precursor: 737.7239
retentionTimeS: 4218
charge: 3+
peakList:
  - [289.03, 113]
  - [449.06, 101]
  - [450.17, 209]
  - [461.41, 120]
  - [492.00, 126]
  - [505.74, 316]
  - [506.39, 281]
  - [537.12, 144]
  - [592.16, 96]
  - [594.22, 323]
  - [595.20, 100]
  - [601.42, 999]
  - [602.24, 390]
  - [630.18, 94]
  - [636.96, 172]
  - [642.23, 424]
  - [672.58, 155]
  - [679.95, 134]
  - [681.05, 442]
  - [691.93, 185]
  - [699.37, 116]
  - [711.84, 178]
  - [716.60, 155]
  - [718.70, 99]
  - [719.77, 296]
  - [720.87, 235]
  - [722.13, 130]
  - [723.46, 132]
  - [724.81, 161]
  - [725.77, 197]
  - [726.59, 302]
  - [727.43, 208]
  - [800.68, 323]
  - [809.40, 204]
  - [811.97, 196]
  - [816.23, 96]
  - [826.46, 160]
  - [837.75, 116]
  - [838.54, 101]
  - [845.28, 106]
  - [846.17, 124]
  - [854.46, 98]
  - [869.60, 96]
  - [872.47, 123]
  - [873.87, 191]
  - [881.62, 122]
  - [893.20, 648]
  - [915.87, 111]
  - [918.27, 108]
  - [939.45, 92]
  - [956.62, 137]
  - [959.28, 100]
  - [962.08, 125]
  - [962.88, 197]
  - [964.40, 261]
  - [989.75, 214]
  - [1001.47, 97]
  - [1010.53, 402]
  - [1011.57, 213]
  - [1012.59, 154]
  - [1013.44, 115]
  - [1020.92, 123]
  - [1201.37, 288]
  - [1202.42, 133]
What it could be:
- KGELALLTIAPEYAFGSSESK (0.99)
Theoretical neutral mass: 2210.1471 Da; Mass error: +1.3 ppm; Share of listed intensity explained: 36%; Bonds covered: 8 of 20; Residues whose order the peaks leave open: K1-L6, L7-T8, P11-F15, S18-E19, S20-K21
Labelled peaks: y_4 450.17 | y_5 537.12 | y_6 594.22 | y_11 1201.37 | y_11 2+ 601.42 | y_12 2+ 636.96 | y_15 2+ 800.68 | b_8 826.46 | b_9 939.45 | b_10 1010.53 | b_10 2+ 505.74 | b_16 2+ 837.75 | b_17 2+ 881.62 | b_19 2+ 989.75 | b_15 2+ or b_8-NH3 809.40 | y_6 iso1 595.20 | b_10 iso1 1011.57 | y_11 iso1 1202.42

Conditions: Proteolysis: trypsin. Note that fragmentation was by CID. Expect fragment mass errors of up to 0.5 m/z.